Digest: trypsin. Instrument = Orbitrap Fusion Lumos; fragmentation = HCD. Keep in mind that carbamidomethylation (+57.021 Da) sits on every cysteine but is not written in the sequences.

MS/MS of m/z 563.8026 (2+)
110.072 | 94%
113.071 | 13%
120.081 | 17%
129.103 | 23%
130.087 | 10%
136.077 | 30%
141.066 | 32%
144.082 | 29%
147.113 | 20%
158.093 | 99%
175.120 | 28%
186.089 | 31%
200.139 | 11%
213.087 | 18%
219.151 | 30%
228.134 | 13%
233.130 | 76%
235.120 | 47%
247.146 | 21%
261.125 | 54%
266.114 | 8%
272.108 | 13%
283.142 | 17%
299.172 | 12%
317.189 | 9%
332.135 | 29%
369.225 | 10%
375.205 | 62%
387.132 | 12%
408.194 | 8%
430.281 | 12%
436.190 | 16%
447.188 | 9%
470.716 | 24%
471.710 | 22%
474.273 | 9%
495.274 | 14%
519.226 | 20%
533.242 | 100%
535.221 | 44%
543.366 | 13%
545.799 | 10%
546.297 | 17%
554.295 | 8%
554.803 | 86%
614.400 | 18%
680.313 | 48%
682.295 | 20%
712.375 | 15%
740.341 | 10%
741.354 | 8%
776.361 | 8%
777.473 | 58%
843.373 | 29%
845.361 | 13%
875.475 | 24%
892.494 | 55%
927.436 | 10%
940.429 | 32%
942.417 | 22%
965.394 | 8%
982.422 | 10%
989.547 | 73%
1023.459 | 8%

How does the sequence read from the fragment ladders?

Precursor m/z 563.8026 at 2+ works out to 1125.591 Da neutral mass.

y ions, from the C-terminus, starting at water plus a proton (19.018):
y1 175.120: +156.102 = R
y3 317.189: +142.069 = possibly A + A
y4 430.281: +113.092 = L/I
y5 543.366: +113.085 = L/I
y6 614.400: +71.034 = A
y7 777.473: +163.073 = Y
y8 892.494: +115.021 = D
y9 989.547: +97.053 = P
MH+ exceeds the last y ion by 137.05, corresponding to H

Combined: HPDYALL[gap 142.069]R. These steps give only the mass of each gap. L = Leu or Ile.

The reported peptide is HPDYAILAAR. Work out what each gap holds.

The gap of 142.069 is AA, calculated 142.074.
The peptide's calculated mass is 1125.593 Da.

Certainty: 99%
Peak labels:
158.09: y1-NH3
110.07: imm. H
554.80: parent-H2O^2
989.55: y9
777.47: y7
892.49: y8
235.12: b2
136.08: imm. Y
332.14: b3-H2O
175.12: y1
875.48: y8-NH3
614.40: y6
495.27: y9^2
543.37: y5
430.28: y4
447.19: int(PDYA)
317.19: y3